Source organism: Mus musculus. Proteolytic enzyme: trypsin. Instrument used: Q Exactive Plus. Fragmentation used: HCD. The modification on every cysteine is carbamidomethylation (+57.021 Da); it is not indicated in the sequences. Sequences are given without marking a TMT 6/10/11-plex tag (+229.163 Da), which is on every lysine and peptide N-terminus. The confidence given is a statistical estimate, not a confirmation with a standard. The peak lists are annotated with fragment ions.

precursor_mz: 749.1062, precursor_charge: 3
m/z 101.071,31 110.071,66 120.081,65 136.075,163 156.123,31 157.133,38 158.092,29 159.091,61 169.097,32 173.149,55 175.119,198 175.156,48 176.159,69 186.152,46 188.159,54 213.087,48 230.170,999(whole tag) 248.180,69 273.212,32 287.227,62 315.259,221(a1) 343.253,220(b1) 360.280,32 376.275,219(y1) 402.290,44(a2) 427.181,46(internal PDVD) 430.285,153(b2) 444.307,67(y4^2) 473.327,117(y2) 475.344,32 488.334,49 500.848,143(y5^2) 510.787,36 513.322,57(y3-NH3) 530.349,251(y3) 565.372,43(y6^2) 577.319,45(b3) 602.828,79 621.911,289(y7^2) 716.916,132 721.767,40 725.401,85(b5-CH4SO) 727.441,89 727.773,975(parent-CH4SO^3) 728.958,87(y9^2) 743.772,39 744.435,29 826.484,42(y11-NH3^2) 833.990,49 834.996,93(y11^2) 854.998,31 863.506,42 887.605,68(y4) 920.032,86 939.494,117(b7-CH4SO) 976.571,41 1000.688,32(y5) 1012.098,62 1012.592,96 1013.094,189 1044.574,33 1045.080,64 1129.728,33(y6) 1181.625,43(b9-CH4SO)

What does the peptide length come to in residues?
14 residues long.

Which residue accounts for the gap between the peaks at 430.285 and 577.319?
Gap: 147.034 | Match: methionine (M) with oxidation | Residue mass: 147.035

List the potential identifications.
ISM[+15.9949]PDVDLELKGPK
Assignment confidence: very high, 99%
Next best: none found

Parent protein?
AHNAK nucleoprotein (Ahnak, E9Q616), residues 4627 to 4640.